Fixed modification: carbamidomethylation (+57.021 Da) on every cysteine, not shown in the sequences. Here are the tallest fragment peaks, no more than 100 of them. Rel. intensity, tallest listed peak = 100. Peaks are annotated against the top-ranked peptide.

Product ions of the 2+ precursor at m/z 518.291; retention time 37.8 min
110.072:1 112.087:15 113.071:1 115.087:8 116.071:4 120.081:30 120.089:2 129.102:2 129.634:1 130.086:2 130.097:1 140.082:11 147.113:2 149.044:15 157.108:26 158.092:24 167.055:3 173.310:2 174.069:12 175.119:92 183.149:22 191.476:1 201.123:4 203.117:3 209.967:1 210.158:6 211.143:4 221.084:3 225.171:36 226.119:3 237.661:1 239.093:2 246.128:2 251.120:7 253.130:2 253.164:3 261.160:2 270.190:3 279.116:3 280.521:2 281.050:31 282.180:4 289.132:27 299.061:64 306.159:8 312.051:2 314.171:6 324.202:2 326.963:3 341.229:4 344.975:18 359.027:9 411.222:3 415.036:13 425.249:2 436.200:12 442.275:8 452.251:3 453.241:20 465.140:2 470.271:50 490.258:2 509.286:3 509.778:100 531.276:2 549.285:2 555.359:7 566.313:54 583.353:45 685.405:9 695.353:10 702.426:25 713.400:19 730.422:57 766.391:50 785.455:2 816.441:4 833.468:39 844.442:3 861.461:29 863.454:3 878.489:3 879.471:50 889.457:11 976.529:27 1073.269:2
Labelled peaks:
509.778 parent-NH3²⁺
175.119 y1
730.422 b6
566.313 y4
766.391 y6
470.271 b4
879.471 y7
583.353 b5
833.468 a7
120.081 Imm-F
861.461 b7
289.132 y2-NH3
157.108 y1-H2O
702.426 a6
158.092 y1-NH3
453.241 b4-NH3
713.400 b6-NH3
112.087 Imm-R-NH3
436.200 y3-NH3
695.353 y5
442.275 a4
306.159 y2
555.359 a5
251.120 int(FM-CO)
314.171 int(IAE)
341.229 b3
253.164 b2-NH3
844.442 b7-NH3
509.286 parent-H2O²⁺
270.190 b2
279.116 int(FM)
261.160 int(IF)
324.202 b3-NH3
549.285 y4-NH3
Peptide matches:
1. RIAEIFMR (99%)
Modified residues: none | Chemical formula: C46H78N14O11S | Matched intensity: 69% | Backbone bonds with an ion: 7 of 7 | Source protein: Peroxisomal 2,4-dienoyl-CoA reductase [(3E)-enoyl-CoA-producing] (DECR2, Q9NUI1) | Residues: 43-50 | Measured neutral mass: 1034.567 Da | Order not shown by the fragments: none

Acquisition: Sample source (organism): Homo sapiens. Acquired with HCD fragmentation.